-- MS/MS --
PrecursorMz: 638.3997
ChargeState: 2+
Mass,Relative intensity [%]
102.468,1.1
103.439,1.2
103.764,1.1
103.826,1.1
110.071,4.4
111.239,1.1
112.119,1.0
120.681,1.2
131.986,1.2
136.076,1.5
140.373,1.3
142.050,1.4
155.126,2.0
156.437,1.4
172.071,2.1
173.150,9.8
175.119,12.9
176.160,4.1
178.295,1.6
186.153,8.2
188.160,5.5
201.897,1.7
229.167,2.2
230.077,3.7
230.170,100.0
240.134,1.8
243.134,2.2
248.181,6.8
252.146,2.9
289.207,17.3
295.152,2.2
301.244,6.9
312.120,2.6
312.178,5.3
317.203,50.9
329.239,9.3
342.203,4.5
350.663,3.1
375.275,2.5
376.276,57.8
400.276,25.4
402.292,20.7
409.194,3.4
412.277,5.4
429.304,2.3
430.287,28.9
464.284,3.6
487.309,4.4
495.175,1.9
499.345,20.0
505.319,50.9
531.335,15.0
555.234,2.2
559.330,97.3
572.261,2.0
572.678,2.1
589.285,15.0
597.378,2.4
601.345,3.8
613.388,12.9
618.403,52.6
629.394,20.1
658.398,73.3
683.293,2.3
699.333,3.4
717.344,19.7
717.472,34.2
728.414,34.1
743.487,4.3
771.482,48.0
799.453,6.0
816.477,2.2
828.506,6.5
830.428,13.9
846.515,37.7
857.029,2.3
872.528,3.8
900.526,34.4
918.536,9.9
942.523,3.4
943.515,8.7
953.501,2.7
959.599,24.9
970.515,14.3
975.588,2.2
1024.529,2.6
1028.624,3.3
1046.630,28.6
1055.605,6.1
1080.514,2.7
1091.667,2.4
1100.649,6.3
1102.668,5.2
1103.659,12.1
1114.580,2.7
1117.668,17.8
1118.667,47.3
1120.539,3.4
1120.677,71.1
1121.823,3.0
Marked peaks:
ion	m/z
y1	376.276
y2	505.319
y3	618.403
y4	717.472
y5	846.515
y6	959.599
b1	317.203
b2	430.287
b3	559.330
b4	658.398
b5	771.482
b6	900.526
y2-H2O	487.309
y5-H2O	828.506
b2-H2O	412.277
a1	289.207
a2	402.292
a3	531.335
a5	743.487
a6	872.528
precursor-H2O(2+)	629.394
IE internal	243.134
IEV internal	342.203
intact tag	230.170
Match: [TMT6plex]-SIEVIEK[TMT6plex]
Match confidence: 50%
Other contenders: [TMT6plex]-SLEVLEK[TMT6plex] - 50%
The I/L forms fit the peaks equally well.
Observed mass: 1274.785 Da

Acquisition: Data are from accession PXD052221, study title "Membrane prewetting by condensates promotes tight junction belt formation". Source species: Canis lupus familiaris. Conditions of this sample: strain: MDCK-II. Peptides were generated by digestion with trypsin. The peptides were measured on Orbitrap Fusion Lumos.